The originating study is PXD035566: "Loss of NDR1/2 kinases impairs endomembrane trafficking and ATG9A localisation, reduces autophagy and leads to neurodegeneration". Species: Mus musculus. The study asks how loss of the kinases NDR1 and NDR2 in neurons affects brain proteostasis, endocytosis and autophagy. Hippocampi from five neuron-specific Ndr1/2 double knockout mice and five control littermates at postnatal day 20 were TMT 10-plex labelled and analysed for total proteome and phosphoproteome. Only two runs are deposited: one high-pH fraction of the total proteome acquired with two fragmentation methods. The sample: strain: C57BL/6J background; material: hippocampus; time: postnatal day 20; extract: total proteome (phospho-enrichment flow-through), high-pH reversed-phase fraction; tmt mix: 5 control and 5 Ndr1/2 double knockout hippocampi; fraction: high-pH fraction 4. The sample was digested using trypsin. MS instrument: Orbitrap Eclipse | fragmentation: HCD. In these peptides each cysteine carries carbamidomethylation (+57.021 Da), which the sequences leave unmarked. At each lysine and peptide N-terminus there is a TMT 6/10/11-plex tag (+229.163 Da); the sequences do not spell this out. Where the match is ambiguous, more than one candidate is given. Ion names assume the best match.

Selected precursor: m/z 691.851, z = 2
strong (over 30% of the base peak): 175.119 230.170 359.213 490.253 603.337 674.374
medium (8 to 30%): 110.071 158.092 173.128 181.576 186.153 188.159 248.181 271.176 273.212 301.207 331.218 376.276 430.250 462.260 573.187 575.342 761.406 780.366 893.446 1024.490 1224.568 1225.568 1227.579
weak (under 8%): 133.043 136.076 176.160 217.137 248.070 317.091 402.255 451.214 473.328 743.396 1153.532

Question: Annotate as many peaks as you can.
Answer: y1 +R at 175.119, y7 at 780.366, y8 +L at 893.446, y9 +M at 1024.490, b1 +E at 359.213, b2 +M at 490.253, b3 +L at 603.337, b4 +A at 674.374, b5 +S at 761.406, y1-NH3 at 158.092, y2-NH3 at 271.176, b5-H2O at 743.396, a1 at 331.218, a3 at 575.342, int SC at 248.070, immonium C(cam) at 133.043, whole tag at 230.170

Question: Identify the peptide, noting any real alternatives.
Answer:
* EMLASCSSLR (very high)

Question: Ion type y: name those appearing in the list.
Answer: y1, y7, y8 and y9.

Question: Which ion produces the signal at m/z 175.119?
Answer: The ion y1 gives the peak at m/z 175.119; it corresponds to the last residue (R), charge 1+.